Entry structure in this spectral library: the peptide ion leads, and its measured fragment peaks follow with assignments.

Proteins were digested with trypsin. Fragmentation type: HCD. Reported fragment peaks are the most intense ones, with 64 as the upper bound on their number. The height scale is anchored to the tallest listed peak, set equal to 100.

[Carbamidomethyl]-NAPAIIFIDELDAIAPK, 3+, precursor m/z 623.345
129.1014 52 y1-H2O
130.0856 17 y1-NH3
136.0751 22
141.1014 30 int. AP-CO
143.1165 15
144.0759 28 a1
147.1119 31 y1
167.0910 9
169.0961 73 int. AP
172.0707 38 b1
173.1270 10
175.1174 14
183.1113 10
184.0716 12
185.1632 9
197.1270 11
199.1792 10
201.1221 10 int. ID-CO
215.1126 81 a2
217.0798 13 int. DE-CO
221.0836 9
226.1535 25 y2-H2O
229.1170 21 int. ID
233.1637 36 int. IF-CO
239.0928 10
243.1076 97 b2
244.1640 100 y2
245.0756 33 int. DE
254.1840 21
257.1586 11
261.1577 15 int. IF
282.1793 96 int. PAI
300.1533 25 int. LDA
315.2004 72 y3
323.1323 9 b3-NH3
340.1510 14 int. IDE-H2O
358.1588 14 int. IDE
367.2669 25
371.1880 10 int. DAIA
376.1833 9 int. FID
394.1697 19 b4-NH3
395.2634 59 int. PAII
411.1941 38 b4
429.2493 14
433.2129 14
479.2566 10
496.2843 15 a5
499.3229 19 y5
507.2596 17 b5-NH3
524.2797 62 b5
542.3356 22
544.2253 11
614.3487 34 y6
620.3356 21 b6-NH3
633.3328 19
637.3649 32 b6
657.3090 11
727.4329 17 y7
732.3944 24
767.3984 10 b7-NH3
784.4327 11 b7
856.4737 13 y8
962.4968 12
971.4991 27 y9
Assignment confidence: strong

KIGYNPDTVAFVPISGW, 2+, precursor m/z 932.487
129.1023 39
136.0758 16 immonium Y
141.1017 5
143.1181 12
147.1123 7
159.0915 15 immonium W
167.0930 10
169.1332 7 int. VP-CO
173.1282 5 int. TV-CO
175.1188 6
183.1491 69 int. PI-CO
188.0705 29
193.0969 6
197.1287 9 int. VP
199.1796 5
200.1390 5
201.1228 12 int. TV
204.1339 6
205.0972 47 y1
211.1442 39 int. PI
212.1024 5 int. NP
226.1186 5
228.1338 6
228.1704 15
229.1185 5
256.1661 7
262.1183 21 y2
266.1603 5
280.1659 6 int. PIS-H2O
294.1524 6
298.1760 38 int. PIS
311.1713 5
314.1344 5 int. PDT
318.1793 6 int. VAF
325.1869 9
327.2028 5
337.1869 10
343.1969 6
349.1506 37 y3
355.1978 14 int. PISG
424.2580 8
530.7772 5
534.2913 5
541.2793 5 y5-H2O
559.2869 100 y5
576.3133 7 b5
603.8160 6 b11++
631.3123 5 int. PDTVAF
658.3582 8 y6
736.4050 4
788.4020 5 b7
884.5186 6
885.5020 5
971.5123 6
988.5003 11 b9
998.4893 6
1059.5428 22 b10
1189.6122 4 b11-NH3
1206.6169 24 b11
1277.6974 8 a12
1287.6703 5 b12-H2O
1288.6698 6 y12
1305.6882 47 b12
1610.8413 5
Assignment confidence: very strong

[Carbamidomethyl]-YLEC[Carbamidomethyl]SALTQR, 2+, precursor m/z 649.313
91.6811 1
98.0966 2
101.0709 4 immonium Q
102.0550 2 immonium E
107.1547 1
107.1626 2
110.0711 5
112.0869 1 immonium R-NH3
120.0807 7
129.0659 1
129.1019 9
130.0858 1
133.0425 2 immonium C(cam)
136.0752 7 immonium Y
141.1014 1
143.1175 7
147.1119 3
148.0751 9
149.0228 1
150.0906 1
169.0968 1
175.1184 10 y1
193.0965 100 a1
199.0704 1
200.1384 2
207.1125 1
215.1381 3 int. LT
226.1178 3
227.1017 1
230.1126 2 int. TQ
233.1641 4
243.1328 2 int. LE
245.0766 1
261.1581 11
269.1705 2
286.1486 2 y2-NH3
289.1544 4
303.1763 2 y2
306.1799 70 a2
319.1046 1 int. C[Carbamidomethyl]SA
334.1748 11 b2
387.1969 2 y3-NH3
404.2238 7 y3
413.1647 2
416.2591 1
418.1991 2
430.1374 1
463.2168 5 b3
517.3091 5 y4
542.2078 2
588.3452 6 y5
635.0331 1
659.3459 8
662.3188 2
675.3762 12 y6
758.4140 3
835.4057 25 y7
887.4507 2
946.4373 4 y8-H2O
964.4484 51 y8
964.6583 1
1002.4816 3
1077.5322 15 y9
1079.5234 2
Assignment confidence: strong